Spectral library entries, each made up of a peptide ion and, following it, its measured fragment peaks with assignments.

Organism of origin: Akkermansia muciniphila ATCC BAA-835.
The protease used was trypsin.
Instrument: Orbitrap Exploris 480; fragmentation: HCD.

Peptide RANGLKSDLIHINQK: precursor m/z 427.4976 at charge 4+
129.102: 100% (y1-H2O);
110.071: 82% (imm. H);
512.293: 70% (b5);
399.210: 69% (b4);
478.271: 55% (b9++);
484.298: 42% (a5);
421.727: 42% (b8++);
639.356: 38% (y5);
520.815: 37%;
502.299: 37% (y4);
320.182: 36% (y5++);
534.804: 36% (b10++);
603.341: 31% (b11++);
389.214: 30% (y3);
534.297: 29% (y9++);
464.271: 26%;
640.368: 25%;
402.564: 24% (b11+++);
423.241: 19% (p-NH3++++);
130.086: 18% (y1-NH3);
529.321: 17%;
423.491: 16% (p-NH3++++ isotope);
589.347: 16% (y10-H2O++);
598.344: 15% (y10++);
651.374: 15% (b12-NH3++);
147.113: 15% (y1);
469.265: 12% (b9-H2O++);
342.190: 10% (b3);
251.150: 10% (int(IH));
752.432: 10% (y6);
418.985: 9%;
371.214: 9% (a4);
414.730: 8%;
527.294: 8%;
393.560: 8%;
660.386: 8%;
258.144: 8% (y2-NH3);
566.296: 8%;
316.151: 8% (int(SDL));
101.071: 7% (imm. Q);
372.188: 7% (y3-NH3);
433.263: 7% (y7++);
243.109: 7% (int(NQ));
515.614: 7%;
483.946: 7%;
716.903: 7% (b13++);
364.212: 7% (b7++);
493.247: 7%;
223.155: 7% (int(IH-CO));
842.443: 7% (b8);
521.621: 7%;
526.959: 6%;
376.723: 6% (y6++);
414.985: 6%;
240.135: 6%;
557.332: 6%;
347.182: 6%;
455.758: 6%;
444.244: 6% (int(LKSD));
412.727: 6% (b8-H2O++);
694.393: 6%;
175.107: 6%;
590.333: 6%;
520.955: 6% (b14+++)
Conf.: very strong, 99%

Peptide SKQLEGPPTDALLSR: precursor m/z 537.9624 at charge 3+
872.484: 100% (y8);
674.382: 58% (y6);
129.102: 57%;
559.357: 49% (y5);
643.341: 46% (b6);
375.235: 44% (y3);
854.474: 40% (y8-H2O);
488.319: 39% (y4);
485.272: 35% (y9++);
775.430: 34% (y7);
786.473: 32%;
657.431: 27%;
476.266: 26% (y9-H2O++);
216.134: 23% (b2);
954.561: 21%;
127.087: 17% (int(GP-CO));
571.319: 16%;
262.151: 16% (y2);
175.119: 16% (y1);
504.778: 16% (y10-H2O++);
477.784: 15%;
155.082: 15% (int(GP));
344.193: 14% (b3);
102.055: 14% (imm. E);
857.515: 14%;
642.348: 13%;
660.358: 12%;
586.313: 11%;
750.922: 11%;
215.139: 10%;
147.112: 10%;
828.450: 10%;
586.397: 10%;
473.306: 10%;
1156.613: 10%;
457.278: 10% (b4);
436.746: 10% (y8++);
411.184: 9% (int(PPTD));
626.320: 9% (b6-NH3);
242.150: 9% (int(QL));
187.144: 9%;
625.328: 9% (b6-H2O);
1055.606: 9%;
740.392: 8% (b7);
246.180: 8%;
371.194: 8% (int(QLE));
681.355: 8%;
171.113: 7%;
785.408: 7%;
428.219: 7%;
214.155: 7% (int(QL-CO));
1008.549: 7% (y10-H2O);
313.187: 7%;
410.205: 7%;
531.957: 7% (p-H2O+++);
523.288: 7%;
101.071: 6% (imm. Q);
515.783: 6%;
370.205: 6%;
616.325: 6%;
353.181: 6% (int(GPPT));
1028.525: 6%;
608.308: 6%;
468.209: 6%
Conf.: very strong, 99%

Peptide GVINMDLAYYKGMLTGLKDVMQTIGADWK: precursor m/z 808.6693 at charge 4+
129.102: 100% (a2);
333.192: 50% (y2);
988.158: 43% (y26+++);
576.276: 38% (y5);
1026.188: 35% (y27+++ isotope);
982.496: 33% (y18++);
157.097: 28% (b2);
228.134: 27% (int(IN));
950.143: 26% (y25+++);
906.463: 22% (y24+++);
790.410: 18% (y7);
1245.135: 18% (y22++);
1128.579: 17%;
689.361: 16% (y6);
1025.854: 15% (y27+++);
1049.509: 15% (y9);
270.180: 15% (b3);
1263.598: 15% (y11);
1209.620: 15% (y21++);
982.983: 15%;
868.122: 14% (y23+++);
982.803: 14%;
246.090: 13% (int(NM));
1047.036: 13% (y19++ isotope);
918.468: 12% (y8);
1359.690: 12%;
1128.092: 12% (y20++);
361.118: 12% (int(NMD));
830.422: 11% (y22+++);
474.203: 10% (int(INMD));
136.076: 10% (imm. Y);
831.926: 9% (y15++);
888.475: 9% (y16++);
448.218: 8% (y3);
1046.543: 8% (y19++);
1150.177: 8%;
159.092: 8% (imm. W);
300.155: 8% (int(DLA));
120.081: 7%;
1020.520: 7%;
696.356: 7% (y12++);
1302.173: 7%;
545.240: 7%;
1020.161: 7%;
781.401: 7% (y14++);
775.412: 7%;
1148.572: 7% (y10);
104.053: 6% (imm. M);
1258.616: 6%;
147.113: 6% (y1);
1029.511: 5%;
1425.709: 5%;
170.093: 5%;
218.095: 5% (int(NM-CO));
957.485: 5%;
1301.637: 5%;
457.173: 5%;
225.160: 5%;
1316.140: 5%;
1359.210: 5% (y24++);
1391.683: 5% (y12);
901.128: 5%;
1360.130: 5%;
1027.159: 5%
Conf.: strong, 90%

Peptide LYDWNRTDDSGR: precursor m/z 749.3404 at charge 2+
319.172: 100% (y3);
553.752: 98% (y9++);
1179.507: 72% (b9);
434.199: 38% (y4);
1064.477: 36% (b8);
740.828: 30% (p-NH3++);
740.344: 27%;
129.102: 26%;
175.119: 20% (y1);
249.160: 19% (a2);
1204.495: 18% (y10-NH3);
1254.604: 18%;
1065.497: 14%;
649.827: 13%;
903.390: 12% (y8-NH3);
650.271: 12% (y6);
136.075: 12% (imm. Y);
611.264: 11% (y10++);
260.196: 10%;
392.181: 10% (b3);
147.112: 9%;
1113.591: 9%;
209.091: 9%;
727.321: 9%;
696.839: 9%;
788.331: 9%;
1089.474: 8% (y9-NH3);
1000.483: 8%;
1341.577: 8%;
1237.555: 8%;
1323.564: 8% (b11);
824.396: 8%;
226.120: 8%;
731.825: 8%;
110.071: 7%;
691.856: 7%;
277.153: 6% (b2);
731.359: 6%;
1114.565: 6%;
823.384: 6%;
136.061: 6%;
869.442: 6%;
1253.590: 6%;
1197.572: 6%;
112.086: 5% (imm. R-NH3);
739.871: 5%;
937.462: 5%;
1367.558: 5% (y11-NH3);
692.343: 5%;
159.090: 5% (imm. W);
243.144: 5%;
768.385: 5%;
285.154: 5%;
158.092: 5% (y1-NH3);
602.741: 5%;
1049.509: 5%;
549.218: 5%;
692.795: 5% (y11++);
673.305: 5%;
1324.537: 4%;
936.458: 4%;
300.165: 4%;
1161.485: 4% (b9-H2O);
1107.497: 4%
Conf.: very strong, 99%

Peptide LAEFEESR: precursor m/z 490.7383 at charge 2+
796.348: 100% (y6);
867.384: 73% (y7);
667.304: 65% (y5);
129.102: 56%;
157.133: 49% (a2);
262.150: 45% (y2);
185.128: 43% (b2);
597.834: 33%;
120.081: 30% (imm. F);
147.113: 29%;
570.336: 27%;
520.236: 26% (y4);
136.076: 26%;
527.293: 26%;
679.365: 23%;
175.119: 21% (y1);
484.552: 21%;
868.412: 21%;
130.086: 20%;
731.405: 19%;
391.193: 18% (y3);
632.338: 17%;
484.218: 17%;
778.333: 17% (y6-H2O);
249.161: 15%;
434.734: 13%;
553.353: 13%;
497.752: 12%;
484.885: 11%;
546.757: 11%;
653.833: 11%;
231.113: 11%;
102.055: 11% (imm. E);
555.266: 11%;
734.352: 11%;
604.264: 10%;
314.171: 10% (b3);
416.735: 9%;
478.550: 9%;
832.465: 9%;
246.184: 9%;
661.776: 9%;
383.164: 9%;
246.153: 8%;
110.071: 8%;
473.229: 8%;
343.209: 8%;
546.259: 7%;
488.748: 7%;
362.645: 7%;
833.443: 7%;
981.548: 7%;
518.304: 7%;
429.294: 6%;
626.822: 6%;
462.681: 6%;
727.367: 6%;
478.882: 6%;
532.292: 6%;
671.277: 6%;
363.138: 6%;
201.087: 6% (int(AE));
869.464: 6%;
670.777: 5%
Conf.: very strong, 99%